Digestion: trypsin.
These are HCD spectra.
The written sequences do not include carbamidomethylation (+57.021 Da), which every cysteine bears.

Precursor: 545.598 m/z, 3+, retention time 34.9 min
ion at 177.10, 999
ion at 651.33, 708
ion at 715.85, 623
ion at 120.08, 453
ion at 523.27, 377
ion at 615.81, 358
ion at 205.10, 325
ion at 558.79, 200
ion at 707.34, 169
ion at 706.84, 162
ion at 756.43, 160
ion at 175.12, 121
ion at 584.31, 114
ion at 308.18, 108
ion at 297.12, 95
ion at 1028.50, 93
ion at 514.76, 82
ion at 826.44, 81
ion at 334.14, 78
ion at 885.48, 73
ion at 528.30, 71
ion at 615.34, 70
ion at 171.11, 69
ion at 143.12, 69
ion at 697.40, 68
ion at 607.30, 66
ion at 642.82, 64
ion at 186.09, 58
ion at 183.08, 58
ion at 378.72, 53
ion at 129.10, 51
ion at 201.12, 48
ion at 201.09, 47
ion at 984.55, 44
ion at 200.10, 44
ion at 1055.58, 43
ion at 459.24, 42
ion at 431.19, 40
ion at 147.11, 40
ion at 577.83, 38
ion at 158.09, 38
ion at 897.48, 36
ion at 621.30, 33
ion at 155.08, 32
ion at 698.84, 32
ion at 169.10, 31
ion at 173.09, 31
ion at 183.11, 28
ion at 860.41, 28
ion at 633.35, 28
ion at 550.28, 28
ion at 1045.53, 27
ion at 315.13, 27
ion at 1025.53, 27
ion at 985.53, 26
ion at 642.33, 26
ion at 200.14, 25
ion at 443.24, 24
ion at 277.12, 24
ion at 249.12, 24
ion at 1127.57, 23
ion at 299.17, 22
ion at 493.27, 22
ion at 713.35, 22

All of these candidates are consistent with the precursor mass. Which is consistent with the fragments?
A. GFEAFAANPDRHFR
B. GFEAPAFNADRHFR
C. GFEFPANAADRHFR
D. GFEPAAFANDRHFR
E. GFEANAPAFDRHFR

Option E: GFEANAPAFDRHFR.

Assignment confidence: 99%
Annotation: 120.08 imm F; 158.09 y1-NH3; 169.10 int AP; 173.09 int EA-CO; 175.12 y1; 177.10 a2; 183.08 int EA-H2O; 186.09 int AN; 201.09 int EA; 205.10 b2; 249.12 int FE-CO; 277.12 int FE; 297.12 int EAN-H2O; 308.18 y4²⁺; 315.13 int EAN; 334.14 b3; 431.19 int PAFD; 459.24 y3; 514.76 y8-NH3²⁺; 523.27 y8²⁺; 550.28 y9-NH3²⁺; 558.79 y9²⁺; 607.30 y10-NH3²⁺; 615.34 y4; 615.81 y10²⁺; 642.33 y11-H2O²⁺; 642.82 y11-NH3²⁺; 651.33 y11²⁺; 706.84 y12-H2O²⁺; 707.34 y12-H2O²⁺ 13C; 713.35 y5-NH3; 715.85 y12²⁺; 860.41 y6-NH3; 1028.50 y8-NH3; 1045.53 y8
Probable second peptide in the scan: QRVAELEAQVAVEPVRAGEK/4 at m/z 545.55, with 147.11 y1; 584.31 b5; 697.40 b6; 756.43 y7; 826.44 b7; 885.48 y8; 897.48 b8; 984.55 y9; 1025.53 b9; 1055.58 y10